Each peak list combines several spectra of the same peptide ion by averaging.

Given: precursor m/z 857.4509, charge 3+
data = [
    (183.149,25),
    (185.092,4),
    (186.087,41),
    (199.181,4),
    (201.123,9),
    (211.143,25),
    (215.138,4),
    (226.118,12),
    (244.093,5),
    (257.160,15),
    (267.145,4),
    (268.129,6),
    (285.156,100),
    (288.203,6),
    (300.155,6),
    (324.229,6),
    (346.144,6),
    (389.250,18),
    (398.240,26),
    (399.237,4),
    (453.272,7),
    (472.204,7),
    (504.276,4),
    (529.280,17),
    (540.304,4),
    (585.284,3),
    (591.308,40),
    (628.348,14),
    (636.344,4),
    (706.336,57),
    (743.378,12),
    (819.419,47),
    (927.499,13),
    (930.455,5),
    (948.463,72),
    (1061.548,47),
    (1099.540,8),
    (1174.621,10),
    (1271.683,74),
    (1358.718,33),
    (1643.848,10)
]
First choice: NAVIMVDLAGDISPLLELDSDTLR
Posterior probability: 99%
Mods: none
Theoretical neutral mass: 2569.3309 Da
Intensity explained: 96%
Bonds covered: 19 of 23
Protein: Exodeoxyribonuclease I (sbcB, P04995)
Taxon: Escherichia coli
Residues the ladder does not order: N1-A2, L8-A9, G10-D11, L23-R24
Peaks accounted for:
m/z 183.15: internal-PL-28
m/z 185.09: internal-SP
m/z 186.09: b2
m/z 201.12: internal-IS
m/z 211.14: internal-PL
m/z 215.14: internal-TL
m/z 244.09: internal-AGD
m/z 257.16: a3
m/z 267.15: b3-18
m/z 268.13: b3-17
m/z 285.16: b3
m/z 288.20: y2
m/z 300.16: internal-DLA
m/z 324.23: internal-PLL
m/z 346.14: internal-MVD
m/z 389.25: y3
m/z 398.24: b4
m/z 399.24: b4+i
m/z 453.27: internal-PLLE
m/z 504.28: y4
m/z 529.28: b5
m/z 591.31: y5
m/z 628.35: b6
m/z 636.34: y11(2+)
m/z 706.34: y6
m/z 743.38: b7
m/z 819.42: y7
m/z 927.50: b9
m/z 930.46: y8-18
m/z 948.46: y8
m/z 1061.55: y9
m/z 1099.54: b11
m/z 1174.62: y10
m/z 1271.68: y11
m/z 1358.72: y12
m/z 1643.85: y15

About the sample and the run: Sampled organism(s): Escherichia coli. How were the ions fragmented? By HCD.